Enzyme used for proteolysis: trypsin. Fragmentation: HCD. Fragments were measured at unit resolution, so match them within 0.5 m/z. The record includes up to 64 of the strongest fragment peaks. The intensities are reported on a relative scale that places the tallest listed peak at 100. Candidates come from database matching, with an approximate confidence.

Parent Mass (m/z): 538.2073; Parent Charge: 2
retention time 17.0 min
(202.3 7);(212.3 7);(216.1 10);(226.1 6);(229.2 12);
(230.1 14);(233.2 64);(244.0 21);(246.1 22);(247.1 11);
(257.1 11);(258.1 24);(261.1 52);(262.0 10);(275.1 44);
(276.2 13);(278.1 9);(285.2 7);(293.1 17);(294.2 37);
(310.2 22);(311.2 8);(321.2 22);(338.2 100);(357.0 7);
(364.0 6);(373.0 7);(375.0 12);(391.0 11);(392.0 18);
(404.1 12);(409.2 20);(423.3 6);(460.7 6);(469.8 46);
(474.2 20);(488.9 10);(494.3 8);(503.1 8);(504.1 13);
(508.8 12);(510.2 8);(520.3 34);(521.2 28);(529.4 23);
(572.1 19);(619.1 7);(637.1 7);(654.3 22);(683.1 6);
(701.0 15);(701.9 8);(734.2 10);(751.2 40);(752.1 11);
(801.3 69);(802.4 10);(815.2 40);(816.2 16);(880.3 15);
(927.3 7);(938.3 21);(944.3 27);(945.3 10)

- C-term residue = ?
  Lysine, i.e. K.

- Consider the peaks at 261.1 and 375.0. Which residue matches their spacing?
  gap=113.9; residue=asparagine (N); residue mass=114.0

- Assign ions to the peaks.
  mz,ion
233.2,a2
261.1,b2
294.2,y2
357.0,b3-H2O
375.0,b3
409.2,y3
504.1,b4
529.4,p-H2O²⁺
572.1,y4
683.1,y5-H2O
815.2,y6
816.2,y6 M+1
927.3,y7-NH3
944.3,y7
945.3,y7 M+1

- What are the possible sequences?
  MENEYDM[Oxidation]K
Reliability: near certain
Other candidates: n/a

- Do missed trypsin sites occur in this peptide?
  No missed cleavages.

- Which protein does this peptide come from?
  Immunity protein YwqK (ywqK, P96723), residues 1 to 8.